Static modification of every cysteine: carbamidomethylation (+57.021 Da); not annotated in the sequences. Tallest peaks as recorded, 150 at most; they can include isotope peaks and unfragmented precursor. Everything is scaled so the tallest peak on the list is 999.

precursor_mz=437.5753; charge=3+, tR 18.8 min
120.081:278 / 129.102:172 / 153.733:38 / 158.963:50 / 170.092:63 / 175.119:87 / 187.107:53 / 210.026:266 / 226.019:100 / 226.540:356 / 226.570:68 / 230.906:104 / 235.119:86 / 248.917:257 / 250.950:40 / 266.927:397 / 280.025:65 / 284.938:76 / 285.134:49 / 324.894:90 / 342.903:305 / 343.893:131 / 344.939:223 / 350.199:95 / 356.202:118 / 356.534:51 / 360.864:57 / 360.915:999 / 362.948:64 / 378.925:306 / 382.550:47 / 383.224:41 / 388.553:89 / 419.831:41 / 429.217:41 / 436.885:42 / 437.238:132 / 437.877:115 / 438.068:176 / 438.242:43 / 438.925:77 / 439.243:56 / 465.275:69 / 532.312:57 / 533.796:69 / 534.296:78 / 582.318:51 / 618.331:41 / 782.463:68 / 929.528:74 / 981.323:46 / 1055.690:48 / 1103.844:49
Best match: FPHFIHTQKR - high, 90%
Modifications: none | Formula: C62H91N19O13 | Calculated mass: 1309.7044 Da | Precursor mass error: -0.2 ppm | Intensity explained: 17% | Bond coverage: 6 of 9 | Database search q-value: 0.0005 | Neutral mass: 1309.704 Da
Peak labels: 120.08 imm F | 175.12 y1 | 356.20 y8^3+ | 356.53 y8^3+ M+1 | 383.22 y6-NH3^2+ | 388.55 y9^3+ | 465.28 y7^2+ | 532.31 y4 | 533.80 y8^2+ | 534.30 y8^2+ M+1 | 582.32 y9^2+ | 782.46 y6 | 929.53 y7

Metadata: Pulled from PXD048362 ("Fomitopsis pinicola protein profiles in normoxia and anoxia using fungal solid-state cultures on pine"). Species sampled: Fomitopsis pinicola. The protease here was trypsin. Instrument = Orbitrap Exploris 480.